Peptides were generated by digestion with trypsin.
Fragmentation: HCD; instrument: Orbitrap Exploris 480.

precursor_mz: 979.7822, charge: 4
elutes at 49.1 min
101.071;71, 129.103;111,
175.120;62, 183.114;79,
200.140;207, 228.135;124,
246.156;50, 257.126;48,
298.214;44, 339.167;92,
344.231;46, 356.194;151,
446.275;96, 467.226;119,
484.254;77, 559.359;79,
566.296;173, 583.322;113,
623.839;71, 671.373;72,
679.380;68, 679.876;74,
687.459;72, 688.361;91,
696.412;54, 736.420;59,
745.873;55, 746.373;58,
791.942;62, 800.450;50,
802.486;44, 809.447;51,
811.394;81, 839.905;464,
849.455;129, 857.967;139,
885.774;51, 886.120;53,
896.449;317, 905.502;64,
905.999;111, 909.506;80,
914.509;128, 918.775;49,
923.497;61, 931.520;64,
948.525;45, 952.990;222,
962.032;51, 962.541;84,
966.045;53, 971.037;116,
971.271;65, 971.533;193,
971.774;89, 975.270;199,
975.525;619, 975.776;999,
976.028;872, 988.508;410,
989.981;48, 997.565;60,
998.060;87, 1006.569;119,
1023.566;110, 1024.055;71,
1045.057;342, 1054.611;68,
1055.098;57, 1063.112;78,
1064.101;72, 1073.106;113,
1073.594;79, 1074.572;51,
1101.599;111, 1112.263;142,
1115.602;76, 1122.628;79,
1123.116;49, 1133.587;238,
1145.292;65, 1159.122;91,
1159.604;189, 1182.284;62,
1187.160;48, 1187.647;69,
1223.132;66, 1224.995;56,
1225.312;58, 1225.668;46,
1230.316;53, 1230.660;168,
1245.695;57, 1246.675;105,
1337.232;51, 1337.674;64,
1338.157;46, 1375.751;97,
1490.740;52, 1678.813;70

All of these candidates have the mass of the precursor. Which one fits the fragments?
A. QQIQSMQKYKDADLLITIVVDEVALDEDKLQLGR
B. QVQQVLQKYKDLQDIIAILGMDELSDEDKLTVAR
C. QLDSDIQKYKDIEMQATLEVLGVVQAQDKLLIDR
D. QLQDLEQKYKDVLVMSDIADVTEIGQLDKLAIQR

QVQQVLQKYKDLQDIIAILGMDELSDEDKLTVAR, option B.

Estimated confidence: 0.99
Fragment ions: 101.071 (a1), 175.120 (y1), 200.140 (a2), 228.135 (b2), 246.156 (y2), 257.126 (int. QQ), 298.214 (int. IIA), 339.167 (b3-NH3), 344.231 (y6²⁺), 356.194 (b3), 446.275 (y4), 467.226 (b4-NH3), 484.254 (b4), 559.359 (y5), 566.296 (b5-NH3), 583.322 (b5), 623.839 (y11²⁺), 671.373 (b17³⁺), 679.380 (b6-NH3), 679.876 (b11²⁺), 687.459 (y6), 688.361 (y12²⁺), 696.412 (b6), 736.420 (b12²⁺), 745.873 (y13²⁺), 746.373 (y13²⁺+i), 791.942 (b13-NH3²⁺), 800.450 (b13²⁺), 802.486 (y7), 809.447 (b21³⁺), 811.394 (y14²⁺), 839.905 (y15²⁺), 849.455 (b14-NH3²⁺), 857.967 (b14²⁺), 896.449 (y16²⁺), 905.502 (b15-H2O²⁺), 905.999 (b15-NH3²⁺), 914.509 (b15²⁺), 931.520 (y8), 952.990 (y17²⁺), 962.032 (b16-H2O²⁺), 962.541 (b16-NH3²⁺), 971.037 (b16²⁺), 971.533 (b16²⁺+i), 975.270 (precursor-H2O⁴⁺), 975.525 (precursor-NH3⁴⁺), 975.776 (precursor-NH3⁴⁺+i), 976.028 (precursor-NH3⁴⁺+2i), 988.508 (y18²⁺), 997.565 (b17-H2O²⁺), 998.060 (b17-NH3²⁺), 1006.569 (b17²⁺), 1045.057 (y19²⁺), 1054.611 (b18-NH3²⁺), 1063.112 (b18²⁺), 1101.599 (y20²⁺), 1133.587 (y10), 1159.122 (y21²⁺), 1187.647 (y31³⁺), 1223.132 (y22²⁺), 1230.316 (y32³⁺), 1230.660 (y32³⁺+i), 1246.675 (y11), 1490.740 (y13), 1678.813 (y15)